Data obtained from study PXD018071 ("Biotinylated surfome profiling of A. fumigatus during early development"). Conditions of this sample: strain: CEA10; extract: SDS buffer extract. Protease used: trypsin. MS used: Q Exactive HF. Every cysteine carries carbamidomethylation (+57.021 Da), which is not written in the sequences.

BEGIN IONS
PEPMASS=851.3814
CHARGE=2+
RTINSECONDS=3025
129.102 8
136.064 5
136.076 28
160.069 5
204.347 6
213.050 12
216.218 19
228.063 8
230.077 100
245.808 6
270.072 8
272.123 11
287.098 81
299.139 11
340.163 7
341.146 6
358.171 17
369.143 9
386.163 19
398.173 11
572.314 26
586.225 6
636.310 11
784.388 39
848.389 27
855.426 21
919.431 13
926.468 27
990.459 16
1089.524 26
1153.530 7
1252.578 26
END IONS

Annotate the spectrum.
y5 at 636.310; y7 +PD at 848.389; y8 +A at 919.431; y9 +A at 990.459; y10 +Y at 1153.530; b2 +ND at 230.077; b3 +G at 287.098; b4 +V at 386.163; y5-CH4SO at 572.314; y7-CH4SO at 784.388; y8-CH4SO at 855.426; y9-CH4SO at 926.468; y10-CH4SO at 1089.524; b2-NH3 at 213.050; b3-NH3 at 270.072; b4-NH3 at 369.143; a4 at 358.171; internal DGV at 272.123; internal YYA at 398.173; imm. Y at 136.076

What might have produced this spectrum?
#1 NDGVYYAAPDSM[Oxidation]VQR (very strong, 99%)

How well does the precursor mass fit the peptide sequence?
The calculated m/z is 851.3805, so the error is +1.1 ppm.

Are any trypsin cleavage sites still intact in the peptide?
Missed cleavages: none.